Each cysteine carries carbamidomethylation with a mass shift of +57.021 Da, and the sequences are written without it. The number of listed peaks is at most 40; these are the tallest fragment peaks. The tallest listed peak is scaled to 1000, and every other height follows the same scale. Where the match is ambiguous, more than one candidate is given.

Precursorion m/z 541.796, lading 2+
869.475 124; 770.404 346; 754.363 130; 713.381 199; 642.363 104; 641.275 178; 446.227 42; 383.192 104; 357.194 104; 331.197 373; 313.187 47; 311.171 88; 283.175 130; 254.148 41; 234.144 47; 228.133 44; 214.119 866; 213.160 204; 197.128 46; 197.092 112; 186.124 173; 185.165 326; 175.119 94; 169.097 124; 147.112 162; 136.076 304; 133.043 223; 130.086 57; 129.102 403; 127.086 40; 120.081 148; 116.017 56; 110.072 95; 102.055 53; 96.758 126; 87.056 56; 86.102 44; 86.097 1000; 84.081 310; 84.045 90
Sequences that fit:
* VNVGPGIDPSK [99%]
PTMs: none
Monoisotopic mass: 1081.5768 Da
Explained intensity: 65%
Precursor neutral mass: 1081.577 Da
Peak annotations: 84.081 is imm. K-NH3; 86.097 is imm. L/I; 87.056 is imm. N; 129.102 is y1-H2O+; 130.086 is y1-NH3+; 147.112 is y1+; 186.124 is a2+; 197.092 is b2-NH3+; 214.119 is b2+; 234.144 is y2+; 254.148 is internal VGP; 311.171 is internal VGPG; 313.187 is b3+; 331.197 is y3+; 357.194 is y7++; 383.192 is internal PGID; 446.227 is y4+; 713.381 is y7+; 770.404 is y8+; 869.475 is y9+

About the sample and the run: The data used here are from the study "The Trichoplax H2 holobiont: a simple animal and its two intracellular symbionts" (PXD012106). Sample species: Trichoplax sp. H2. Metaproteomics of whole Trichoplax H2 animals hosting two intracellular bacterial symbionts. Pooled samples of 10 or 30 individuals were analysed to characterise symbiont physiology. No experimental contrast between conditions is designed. Recorded for this sample: material: whole animals. The peptides come from proteins digested with trypsin. How were the spectra acquired? On Q Exactive, using HCD.